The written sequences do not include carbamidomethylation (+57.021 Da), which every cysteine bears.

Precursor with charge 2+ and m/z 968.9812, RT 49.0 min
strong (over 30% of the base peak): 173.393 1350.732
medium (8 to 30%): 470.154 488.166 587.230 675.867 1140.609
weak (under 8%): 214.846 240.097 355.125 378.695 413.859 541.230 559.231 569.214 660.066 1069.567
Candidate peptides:
1) EQDDVPIAEDLFYALAK (confidence 0.90)
Elemental formula: C88H133N19O30
Precursor mass error: +0.7 ppm
Matched intensity: 66%
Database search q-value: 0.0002
Measured neutral mass: 1935.948 Da
Residues whose order the peaks leave open: E1-D4, P6-I7, E9-K17
Peak labels: 240.097 b2-H2O, 355.125 b3-H2O, 470.154 b4-H2O, 488.166 b4, 569.214 b5-H2O, 587.230 b5, 675.867 y12++, 1069.567 y9, 1140.609 y10, 1350.732 y12

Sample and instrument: The sample analysed here came from Ferrimicrobium acidiphilum DSM 19497. Experimental condition: run type: fraction series; strain: DSM 19497; material: cells; fraction: basic reverse phase fraction 09. Digestion enzyme: trypsin. Run on Orbitrap Fusion, fragmented with HCD.